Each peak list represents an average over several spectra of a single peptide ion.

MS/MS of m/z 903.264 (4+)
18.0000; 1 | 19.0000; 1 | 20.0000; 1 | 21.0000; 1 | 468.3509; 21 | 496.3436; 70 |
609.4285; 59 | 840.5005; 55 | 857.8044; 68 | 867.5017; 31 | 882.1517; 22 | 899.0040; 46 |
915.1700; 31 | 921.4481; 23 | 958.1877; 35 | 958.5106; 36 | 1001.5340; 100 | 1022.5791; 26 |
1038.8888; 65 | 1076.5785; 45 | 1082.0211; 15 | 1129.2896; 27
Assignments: 857.80: y23^3, 915.17: y25^3, 958.19: y26^3, 1038.89: y28^3, 1076.58: y29^3, 496.34: b5, 609.43: b6, 867.50: b8, 468.35: a5, 899.00: parent-NH3^4, 958.51: y26^3+i
Suggested sequence: LLGVILEETAPEELQNHVTVKPSVVEVLLEIAK, 60%

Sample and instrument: Organism(s): Zea mays. Fragmentation technique: CID.